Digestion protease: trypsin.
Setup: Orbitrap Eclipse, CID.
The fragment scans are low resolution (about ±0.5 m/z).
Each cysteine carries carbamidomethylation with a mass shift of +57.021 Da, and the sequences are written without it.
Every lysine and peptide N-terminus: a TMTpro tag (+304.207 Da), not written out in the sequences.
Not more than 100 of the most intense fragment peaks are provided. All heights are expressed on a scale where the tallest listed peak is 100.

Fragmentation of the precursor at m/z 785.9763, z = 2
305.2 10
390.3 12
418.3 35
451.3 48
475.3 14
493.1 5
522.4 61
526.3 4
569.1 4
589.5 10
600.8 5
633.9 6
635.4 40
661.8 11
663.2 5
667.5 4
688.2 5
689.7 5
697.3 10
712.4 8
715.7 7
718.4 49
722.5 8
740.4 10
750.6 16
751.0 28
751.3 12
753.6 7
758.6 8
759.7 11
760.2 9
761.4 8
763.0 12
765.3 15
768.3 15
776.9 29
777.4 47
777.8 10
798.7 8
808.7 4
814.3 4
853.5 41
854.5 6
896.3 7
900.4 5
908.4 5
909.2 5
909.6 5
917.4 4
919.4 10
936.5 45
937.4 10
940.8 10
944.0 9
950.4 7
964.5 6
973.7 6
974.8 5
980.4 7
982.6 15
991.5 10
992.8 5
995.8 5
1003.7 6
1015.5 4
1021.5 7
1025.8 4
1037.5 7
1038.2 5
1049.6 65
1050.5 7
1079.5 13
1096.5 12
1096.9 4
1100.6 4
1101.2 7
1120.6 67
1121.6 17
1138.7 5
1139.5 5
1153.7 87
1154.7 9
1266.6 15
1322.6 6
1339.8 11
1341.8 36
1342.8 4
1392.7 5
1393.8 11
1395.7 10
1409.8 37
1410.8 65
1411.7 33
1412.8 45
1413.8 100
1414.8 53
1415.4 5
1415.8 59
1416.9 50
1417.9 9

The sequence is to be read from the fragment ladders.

The precursor m/z of 785.9763 at charge 2+ translates to a neutral mass of 1569.938 Da.

Here is the y series, read from the C-terminus and starting from water plus a proton (19.018):
y1 451.3: +432.3 = K(+304.21)
y2 522.4: +71.1 = A
y3 635.4: +113.0 = L/I
y5 853.5: +218.1 = a gap, perhaps A + F, or A + M(+15.99), or M + S
y6 982.6: +129.1 = E
y7 1096.5: +113.9 = N
y8 1153.7: +57.2 = G
Beyond the last y ion, up to the whole peptide (MH+): 417.2 = L/I with the terminal +304.21

Start at 1.007 (a proton) and follow the b series from the N-terminus:
b1 418.3: +417.3 = L/I with the terminal +304.21
b2 475.3: +57.0 = G
b4 718.4: +243.1 = a gap, perhaps D + Q, or E + N, or G + W, or R + S
b6 936.5: +218.1 = a gap, perhaps A + F, or A + M(+15.99), or M + S
b7 1049.6: +113.1 = L/I
b8 1120.6: +71.0 = A
Last b ion to whole peptide (MH+, less water): 432.3 = K(+304.21)

Result: LGNE[gap 218.1]LAK, incomplete where a mass is shown. Each L may be isoleucine.

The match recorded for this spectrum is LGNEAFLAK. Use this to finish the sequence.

218.1 Da is AF, whose residues add up to 218.106.
The peptide's calculated mass is 1569.938 Da.

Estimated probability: 99%
Peak annotations:
ion	m/z
y8	1153.7
b8	1120.6
b7	1049.6
y2	522.4
b4	718.4
y1	451.3
b6	936.5
y5	853.5
y3	635.4
b1	418.3
prec-H2O²⁺	776.9
b8 iso1	1121.6
y6	982.6
b2	475.3
y7-NH3	1079.5
a1	390.3
y7	1096.5
b6-NH3	919.4
b6 iso1	937.4
y8 iso1	1154.7
a5	761.4
a7	1021.5
b7 iso1	1050.5
y6-H2O	964.5
y5 iso1	854.5